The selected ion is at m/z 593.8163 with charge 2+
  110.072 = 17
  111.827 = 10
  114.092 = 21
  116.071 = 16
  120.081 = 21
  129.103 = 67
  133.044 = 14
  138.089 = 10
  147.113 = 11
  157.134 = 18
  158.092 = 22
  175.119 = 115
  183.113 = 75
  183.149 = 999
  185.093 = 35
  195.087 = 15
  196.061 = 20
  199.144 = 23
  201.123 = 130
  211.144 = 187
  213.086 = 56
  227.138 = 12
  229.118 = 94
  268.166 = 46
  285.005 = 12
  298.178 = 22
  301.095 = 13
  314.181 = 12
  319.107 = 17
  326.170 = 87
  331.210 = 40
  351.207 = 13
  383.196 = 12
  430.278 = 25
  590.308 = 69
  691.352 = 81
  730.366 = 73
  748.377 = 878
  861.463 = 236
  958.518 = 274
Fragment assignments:
175.119  y1
331.210  y3
430.278  y4
590.308  y5
691.352  y6
748.377  y7
861.463  y8
958.518  y9
229.118  b2
326.170  b3
158.092  y1-NH3
314.181  y3-NH3
730.366  y7-H2O
201.123  a2
298.178  a3
183.149  internal-PI-CO
185.093  internal-DP-CO
211.144  internal-PI
213.086  internal-DP
268.166  internal-PIG
301.095  internal-GTC[+57.0215]-H2O
319.107  internal-GTC[+57.0215]
383.196  internal-DPIG
133.044  imm(C(cam))
Best match: IDPIGTC[+57.0215]VGVR
Match confidence: 99%
Next best: n/a
Molecular formula: C50H87N15O16S; Share of listed intensity explained: 91%; Bond coverage: 8 of 10; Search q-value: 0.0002; Protein: Transcription termination/antitermination protein NusA (nusA, Q0K9B8); Protein positions: 247-257; Neutral mass: 1185.618 Da; Stretches of unproven order: I1-D2, G9-V10

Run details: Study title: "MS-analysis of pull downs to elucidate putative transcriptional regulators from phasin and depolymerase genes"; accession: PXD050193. Organism of origin: Cupriavidus necator H16. Sample conditions: strain: Re2058/pCB113 (derived from H16); material: promoter pull-down eluate from crude protein extract; medium: mineral salts medium with canola oil and urea; treatment: promoter DNA pull-down. Digested with trypsin. Mass spectrometer: Q Exactive HF. Where isotope peaks gave a fragment's charge, it was converted to its singly charged m/z.